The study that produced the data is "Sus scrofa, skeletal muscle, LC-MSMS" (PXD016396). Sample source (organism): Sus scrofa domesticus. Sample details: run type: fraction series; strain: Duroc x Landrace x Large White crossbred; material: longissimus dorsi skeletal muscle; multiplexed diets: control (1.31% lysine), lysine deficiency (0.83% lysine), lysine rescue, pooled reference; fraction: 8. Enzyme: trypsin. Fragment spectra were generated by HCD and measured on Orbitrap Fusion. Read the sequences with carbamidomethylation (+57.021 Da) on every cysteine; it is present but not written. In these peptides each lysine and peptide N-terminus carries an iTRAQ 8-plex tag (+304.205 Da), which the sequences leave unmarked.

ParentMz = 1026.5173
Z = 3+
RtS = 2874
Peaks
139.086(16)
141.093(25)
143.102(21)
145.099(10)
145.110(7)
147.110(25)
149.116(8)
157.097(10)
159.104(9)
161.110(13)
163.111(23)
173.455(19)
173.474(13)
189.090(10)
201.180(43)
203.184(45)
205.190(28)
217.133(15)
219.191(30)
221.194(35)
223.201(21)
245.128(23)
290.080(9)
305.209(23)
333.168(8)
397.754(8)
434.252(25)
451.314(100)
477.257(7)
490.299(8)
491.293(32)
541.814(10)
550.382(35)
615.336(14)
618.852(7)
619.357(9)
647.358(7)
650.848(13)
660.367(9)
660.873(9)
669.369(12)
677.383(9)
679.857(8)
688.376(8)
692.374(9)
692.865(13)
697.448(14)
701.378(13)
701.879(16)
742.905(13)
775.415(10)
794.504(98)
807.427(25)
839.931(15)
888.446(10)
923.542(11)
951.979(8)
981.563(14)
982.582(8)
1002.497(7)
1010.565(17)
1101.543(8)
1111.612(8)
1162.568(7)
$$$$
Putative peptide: EKDTM(ox)ATFECETSEPFVK
Confidence: 99%
Competing matches: none found
Modified residues: oxidation on M5 | Formula: C113[13C]21H213N30[15N]3O44S2 | Precursor error: -6.5 ppm | Matched intensity: 41% | Bonds covered: 13 of 17 | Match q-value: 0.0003 | Neutral mass: 3076.530 Da | Order taken from the database: K2-D3, F8-E11
Annotation:
* 451.314 = y(1)
* 550.382 = y(2)
* 697.448 = y(3)
* 794.504 = y(4)
* 397.754 = y(4)++
* 923.542 = y(5)
* 1010.565 = y(6)
* 1111.612 = y(7)
* 434.252 = b(1)
* 981.563 = b(3)
* 491.293 = b(3)++
* 541.814 = b(4)++
* 615.336 = b(5)++
* 650.848 = b(6)++
* 701.378 = b(7)++
* 692.374 = b(7)-H2O++
* 692.865 = b(7)-NH3++
* 305.209 = whole tag
* 701.879 = b(7)++ isotope